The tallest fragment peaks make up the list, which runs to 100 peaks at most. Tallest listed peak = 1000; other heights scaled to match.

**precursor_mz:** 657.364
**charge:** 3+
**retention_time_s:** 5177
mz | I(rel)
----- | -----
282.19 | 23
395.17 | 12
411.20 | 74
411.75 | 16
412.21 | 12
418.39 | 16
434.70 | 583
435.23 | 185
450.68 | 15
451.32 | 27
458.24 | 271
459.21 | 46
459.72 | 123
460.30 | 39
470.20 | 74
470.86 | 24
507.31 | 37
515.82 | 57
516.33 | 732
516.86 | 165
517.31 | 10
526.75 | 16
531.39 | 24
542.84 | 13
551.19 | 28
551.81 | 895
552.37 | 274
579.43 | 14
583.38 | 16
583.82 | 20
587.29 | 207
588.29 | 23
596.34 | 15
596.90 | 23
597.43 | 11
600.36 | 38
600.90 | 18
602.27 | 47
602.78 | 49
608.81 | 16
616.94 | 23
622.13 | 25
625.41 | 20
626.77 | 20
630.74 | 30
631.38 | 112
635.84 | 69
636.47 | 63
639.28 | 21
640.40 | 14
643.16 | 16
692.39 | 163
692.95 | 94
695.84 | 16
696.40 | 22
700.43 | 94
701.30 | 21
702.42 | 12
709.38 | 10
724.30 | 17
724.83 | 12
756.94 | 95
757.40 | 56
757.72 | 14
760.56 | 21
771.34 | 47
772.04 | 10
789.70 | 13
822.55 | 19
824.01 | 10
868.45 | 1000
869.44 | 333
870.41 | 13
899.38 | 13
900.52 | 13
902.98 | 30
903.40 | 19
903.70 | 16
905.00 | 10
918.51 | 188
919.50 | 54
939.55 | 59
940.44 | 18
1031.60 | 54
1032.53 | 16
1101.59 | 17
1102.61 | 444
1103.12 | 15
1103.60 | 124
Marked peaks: y8^2 434.70 | y4 458.24 | y4 M+1 459.21 | b5^2 459.72 | y9^2 470.20 | b6^2 516.33 | b2 531.39 | b7^2 551.81 | y5 587.29 | y5 M+1 588.29 | b8^2 600.36 | b9^2 635.84 | b10^2 692.39 | y6 700.43 | y6 M+1 701.30 | b11^2 756.94 | y7 771.34 | y8 868.45 | y8 M+1 869.44 | b5 918.51 | b5 M+1 919.50 | y9 939.55 | y9 M+1 940.44 | b6 1031.60 | b6 M+1 1032.53 | b7 1102.61
ID: [TMTpro]-ILEEELAPALEPGER
Estimated probability: 99%
Monoisotopic mass: 1969.0693 Da; Intensity explained: 72%; Cleavages seen: 8 of 14; Protein: Uncharacterized protein (KY5_7205, A0A291QL87); Location: 95-109; Organism: Streptomyces formicae; Measured neutral mass: 1969.070 Da

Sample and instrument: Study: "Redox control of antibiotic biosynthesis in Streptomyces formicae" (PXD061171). Sample organism: Streptomyces formicae. Experimental condition: material: whole-cell biomass; medium: SFM agar; time: 5 days growth. The peptides come from proteins digested with trypsin. Instrument and fragmentation method: Orbitrap Eclipse, CID. The fragment scans are low resolution (about ±0.5 m/z).